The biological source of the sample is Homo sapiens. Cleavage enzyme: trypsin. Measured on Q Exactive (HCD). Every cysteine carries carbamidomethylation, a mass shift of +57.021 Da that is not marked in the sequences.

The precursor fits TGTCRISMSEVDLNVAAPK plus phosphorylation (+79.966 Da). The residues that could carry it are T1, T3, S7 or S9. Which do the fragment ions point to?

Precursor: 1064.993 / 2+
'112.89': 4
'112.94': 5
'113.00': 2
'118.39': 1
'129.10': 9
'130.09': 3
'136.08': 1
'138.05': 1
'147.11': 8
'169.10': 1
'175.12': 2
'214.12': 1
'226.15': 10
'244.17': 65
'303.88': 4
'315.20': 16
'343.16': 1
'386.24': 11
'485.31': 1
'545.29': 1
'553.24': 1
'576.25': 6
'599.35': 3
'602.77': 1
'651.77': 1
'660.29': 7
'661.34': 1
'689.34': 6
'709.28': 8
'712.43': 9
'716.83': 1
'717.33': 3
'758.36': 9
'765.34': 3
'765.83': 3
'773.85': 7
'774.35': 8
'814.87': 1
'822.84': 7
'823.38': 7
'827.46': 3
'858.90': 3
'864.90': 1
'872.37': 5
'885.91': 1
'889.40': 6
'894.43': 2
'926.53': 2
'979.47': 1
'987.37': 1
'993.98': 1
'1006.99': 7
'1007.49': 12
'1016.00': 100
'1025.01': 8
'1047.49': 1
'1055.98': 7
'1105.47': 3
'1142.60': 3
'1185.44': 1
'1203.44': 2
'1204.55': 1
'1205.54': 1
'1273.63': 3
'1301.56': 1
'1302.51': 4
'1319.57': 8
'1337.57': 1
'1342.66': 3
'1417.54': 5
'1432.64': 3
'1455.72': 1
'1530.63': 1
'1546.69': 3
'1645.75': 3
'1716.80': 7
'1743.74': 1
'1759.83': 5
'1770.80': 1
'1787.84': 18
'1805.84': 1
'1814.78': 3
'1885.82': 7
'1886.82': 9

For b8+ at 987.37, y11+ at 1142.60 and y12+ at 1273.63, S7 gives a match and placement on S9 gives none. The evidence from b5+ at 576.25 and b6+ at 689.34 fits S7 and not T3. Compatible with b5+ at 576.25 and b6+ at 689.34: S7. Not compatible: T1. S7 is the site: TGTCRIS(+79.97)MSEVDLNVAAPK.

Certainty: very high
Interpreted peaks: y1-H2O+ (129.10), y1-NH3+ (130.09), y1+ (147.11), AP internal (169.10), NV internal (214.12), y2-H2O+ (226.15), y2+ (244.17), y3+ (315.20), DLN internal (343.16), y4+ (386.24), y5+ (485.31), b10-H3PO4++ (553.24), b5+ (576.25), y6+ (599.35), b11-H3PO4++ (602.77), b11++ (651.77), b12-H3PO4++ (660.29), a6+ (661.34), b6+ (689.34), b12++ (709.28), y7+ (712.43), b13-H3PO4++ (716.83), b7-H3PO4+ (758.36), b13++ (765.83), b14-H3PO4++ (773.85), b14-H3PO4++ iso1 (774.35), b14++ (822.84), b15-H3PO4++ (823.38), y8+ (827.46), b16-H3PO4++ (858.90), b15++ (872.37), b8-H3PO4+ (889.40), b17-H3PO4++ (894.43), y9+ (926.53), b8+ (987.37), parent-H3PO4++ (1016.00), parent-H2O++ (1055.98), b10-H3PO4+ (1105.47), y11+ (1142.60), b10-H2O+ (1185.44), b11-H3PO4+ (1204.55), b11-H3PO4+ iso1 (1205.54), y12+ (1273.63), b11+ (1302.51), b12-H3PO4+ (1319.57), y13-H3PO4+ (1342.66), b12+ (1417.54), b13-H3PO4+ (1432.64), b13+ (1530.63), b14-H3PO4+ (1546.69), b15-H3PO4+ (1645.75), b16-H3PO4+ (1716.80), b15+ (1743.74), b17-H3PO4+ (1787.84), b16+ (1814.78), b17+ (1885.82), b17+ iso1 (1886.82)